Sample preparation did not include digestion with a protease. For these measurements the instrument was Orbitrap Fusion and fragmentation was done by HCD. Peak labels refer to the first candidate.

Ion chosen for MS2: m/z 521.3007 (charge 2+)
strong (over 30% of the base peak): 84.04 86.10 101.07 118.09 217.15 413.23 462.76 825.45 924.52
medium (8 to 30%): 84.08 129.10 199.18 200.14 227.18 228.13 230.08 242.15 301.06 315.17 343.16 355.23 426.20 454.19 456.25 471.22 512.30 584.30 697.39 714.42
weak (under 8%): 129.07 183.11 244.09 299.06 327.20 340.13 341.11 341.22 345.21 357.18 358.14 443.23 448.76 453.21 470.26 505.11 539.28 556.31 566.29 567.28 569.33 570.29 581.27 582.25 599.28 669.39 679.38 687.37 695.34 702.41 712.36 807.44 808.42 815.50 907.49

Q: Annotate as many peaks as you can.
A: {"immonium Q-NH3": 84.04, "immonium L/I": 86.10, "immonium Q": 101.07, "y1": 118.09, "a2": 199.18, "internal QV-CO": 200.14, "y2": 217.15, "b2": 227.18, "internal QV": 228.13, "internal DGG": 230.08, "internal LQ": 242.15, "internal QD": 244.09, "y3-H2O": 327.20, "internal LQV": 341.22, "internal DGGL": 343.16, "y3": 345.21, "b3": 355.23, "internal LQD": 357.18, "internal QDGG": 358.14, "b4": 470.26, "prec-H2O++": 512.30, "a6": 556.31, "b6-H2O": 566.29, "b6-NH3": 567.28, "b6": 584.30, "a7": 669.39, "b7-H2O": 679.38, "y7": 687.37, "b7": 697.39, "b8-H2O": 807.44, "b8-NH3": 808.42, "b8": 825.45, "b9-NH3": 907.49, "b9": 924.52}

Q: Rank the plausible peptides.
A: ILQDGGLQVV (prob. 99%)

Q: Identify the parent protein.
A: D-3-phosphoglycerate dehydrogenase (PHGDH, O43175), residues 22 to 31.

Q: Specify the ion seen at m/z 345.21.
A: The peak at m/z 345.21 is the ion y3, which here means the last 3 residues (QVV), charge 1+.

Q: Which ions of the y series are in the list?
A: y1, y2, y3 and y7.

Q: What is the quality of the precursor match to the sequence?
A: +0.2 ppm, based on a calculated m/z of 521.3006.